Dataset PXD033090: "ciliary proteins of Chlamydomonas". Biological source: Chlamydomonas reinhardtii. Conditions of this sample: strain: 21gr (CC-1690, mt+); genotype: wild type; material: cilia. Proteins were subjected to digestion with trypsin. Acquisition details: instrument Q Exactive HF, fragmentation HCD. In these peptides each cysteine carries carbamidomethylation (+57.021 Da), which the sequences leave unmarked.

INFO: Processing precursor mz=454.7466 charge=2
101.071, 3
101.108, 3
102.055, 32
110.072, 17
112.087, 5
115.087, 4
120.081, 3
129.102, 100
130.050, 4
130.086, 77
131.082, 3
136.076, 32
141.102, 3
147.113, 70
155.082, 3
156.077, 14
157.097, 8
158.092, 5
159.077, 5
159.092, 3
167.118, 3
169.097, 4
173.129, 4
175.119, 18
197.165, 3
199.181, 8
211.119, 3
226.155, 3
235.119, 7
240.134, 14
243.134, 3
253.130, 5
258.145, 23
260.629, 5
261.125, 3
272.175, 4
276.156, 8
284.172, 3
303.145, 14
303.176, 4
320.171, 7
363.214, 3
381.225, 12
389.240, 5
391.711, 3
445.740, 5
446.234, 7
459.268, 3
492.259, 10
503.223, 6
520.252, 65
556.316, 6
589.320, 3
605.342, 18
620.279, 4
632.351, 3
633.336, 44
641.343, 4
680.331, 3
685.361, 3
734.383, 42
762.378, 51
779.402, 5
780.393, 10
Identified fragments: imm K 101.108; imm E 102.055; imm R-NH3 112.087; y1-H2O 129.102; y1-NH3 130.086; imm Y 136.076; y1 147.113; EL internal 243.134; y2-H2O 258.145; b4^2 260.629; y2 276.156; b2-NH3 303.145; b2 320.171; a3 363.214; y3 389.240; parent-H2O^2 445.740; parent-NH3^2 446.234; a4 492.259; b4-NH3 503.223; b4 520.252; y5 589.320; a5 605.342; b5 633.336; a6 734.383; b6 762.378
Interpretation: YRAELEK
Probability correct: 0.98
Explained intensity: 75% | Bond coverage: 4 of 6 | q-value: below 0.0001 | Source protein: Cilia- and flagella-associated protein 45 (CFAP45, A8I9E8) | Protein's organism: Chlamydomonas reinhardtii